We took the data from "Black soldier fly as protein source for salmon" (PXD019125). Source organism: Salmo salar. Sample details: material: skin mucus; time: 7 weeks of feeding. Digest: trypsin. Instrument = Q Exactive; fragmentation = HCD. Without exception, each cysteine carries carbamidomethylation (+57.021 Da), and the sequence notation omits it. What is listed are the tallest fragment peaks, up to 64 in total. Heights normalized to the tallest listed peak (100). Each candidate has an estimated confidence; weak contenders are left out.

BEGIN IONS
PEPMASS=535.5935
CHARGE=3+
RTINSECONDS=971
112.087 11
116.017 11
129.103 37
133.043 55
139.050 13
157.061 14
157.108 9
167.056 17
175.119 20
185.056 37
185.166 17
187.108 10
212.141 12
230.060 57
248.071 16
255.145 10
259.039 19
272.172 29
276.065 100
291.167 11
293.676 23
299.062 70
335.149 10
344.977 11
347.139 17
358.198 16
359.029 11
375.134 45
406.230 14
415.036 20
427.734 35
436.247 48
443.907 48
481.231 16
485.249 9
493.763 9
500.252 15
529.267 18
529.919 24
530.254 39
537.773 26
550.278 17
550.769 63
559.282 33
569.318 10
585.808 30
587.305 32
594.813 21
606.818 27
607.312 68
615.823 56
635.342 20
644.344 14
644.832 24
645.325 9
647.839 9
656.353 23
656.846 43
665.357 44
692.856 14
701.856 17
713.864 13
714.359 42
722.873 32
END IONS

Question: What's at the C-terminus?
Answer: Residue: arginine (R).

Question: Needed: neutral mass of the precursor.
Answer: The neutral mass is 1603.759 Da, from (m/z − 1.00728) × 3.

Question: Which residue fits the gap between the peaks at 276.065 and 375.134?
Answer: A difference of 99.069 is observed; it matches valine (V), residue mass 99.068.

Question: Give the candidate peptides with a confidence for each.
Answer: CDVIMDRETGRPR (0.99)

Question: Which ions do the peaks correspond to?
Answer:
Imm-R-NH3 112.087
a1 133.043
y1-H2O 157.108
y1 175.119
a2 248.071
y2-NH3 255.145
y2 272.172
b2 276.065
y5++ 293.676
a3 347.139
y6++ 358.198
b3 375.134
y7-NH3++ 427.734
y7++ 436.247
y11+++ 443.907
y8-NH3++ 485.249
y8++ 493.763
precursor-NH3+++ 529.919
precursor-NH3+++ isotope 530.254
y9-H2O++ 550.278
y9-NH3++ 550.769
y9++ 559.282
y5-NH3 569.318
y10-H2O++ 606.818
y10-NH3++ 607.312
y10++ 615.823
y11-H2O++ 656.353
y11-NH3++ 656.846
y11++ 665.357
y12-H2O++ 713.864
y12-NH3++ 714.359
y12++ 722.873